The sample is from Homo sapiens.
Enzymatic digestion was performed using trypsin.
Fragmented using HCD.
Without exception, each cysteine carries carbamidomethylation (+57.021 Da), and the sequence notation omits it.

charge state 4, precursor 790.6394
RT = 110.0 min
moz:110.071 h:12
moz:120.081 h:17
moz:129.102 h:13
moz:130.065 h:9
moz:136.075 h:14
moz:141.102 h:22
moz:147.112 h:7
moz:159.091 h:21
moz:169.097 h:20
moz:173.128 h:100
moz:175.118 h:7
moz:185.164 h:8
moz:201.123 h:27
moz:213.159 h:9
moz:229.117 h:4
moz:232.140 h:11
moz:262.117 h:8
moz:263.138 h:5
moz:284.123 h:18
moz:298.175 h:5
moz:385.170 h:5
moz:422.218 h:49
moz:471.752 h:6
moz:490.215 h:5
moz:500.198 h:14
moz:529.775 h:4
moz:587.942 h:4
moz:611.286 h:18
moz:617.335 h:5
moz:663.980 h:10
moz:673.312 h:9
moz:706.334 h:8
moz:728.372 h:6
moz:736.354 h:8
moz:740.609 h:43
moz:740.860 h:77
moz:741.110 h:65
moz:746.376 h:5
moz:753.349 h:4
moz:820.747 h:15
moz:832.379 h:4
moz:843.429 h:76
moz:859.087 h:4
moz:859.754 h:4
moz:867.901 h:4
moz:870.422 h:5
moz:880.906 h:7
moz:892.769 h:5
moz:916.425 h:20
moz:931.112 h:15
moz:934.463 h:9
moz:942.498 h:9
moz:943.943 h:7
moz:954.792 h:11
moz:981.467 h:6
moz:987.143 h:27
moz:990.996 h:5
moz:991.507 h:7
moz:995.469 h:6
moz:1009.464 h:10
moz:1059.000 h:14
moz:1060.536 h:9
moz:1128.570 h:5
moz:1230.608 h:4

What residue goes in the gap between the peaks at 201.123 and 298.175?
The peaks are 97.052 apart, matching proline (P) with residue mass 97.053.

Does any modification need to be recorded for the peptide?
No modification to report.

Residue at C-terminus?
The residue is arginine (R).

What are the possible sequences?
1. SLPADTDGWVHLQFHAGQAWVPEKQEGR (high, 99%)

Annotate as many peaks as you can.
110.071 -> H immonium; 120.081 -> F immonium; 141.102 -> internal-PA-CO; 159.091 -> W immonium; 169.097 -> internal-PA; 173.128 -> a2; 175.118 -> y1; 201.123 -> b2; 232.140 -> y2; 284.123 -> internal-PAD; 298.175 -> b3; 385.170 -> internal-PADT; 422.218 -> y7++; 471.752 -> y8++; 500.198 -> internal-PADTD; 617.335 -> y5; 728.372 -> y13++; 740.609 -> y26++++; 740.860 -> y26++++ isotope; 741.110 -> y26++++ 2nd isotope; 746.376 -> y6; 820.747 -> y21+++; 843.429 -> y7; 859.087 -> y22+++; 892.769 -> y23+++; 931.112 -> y24+++; 934.463 -> y16++; 942.498 -> y8; 954.792 -> y25+++; 987.143 -> y26+++; 990.996 -> y17++; 1128.570 -> y9; 1230.608 -> y21++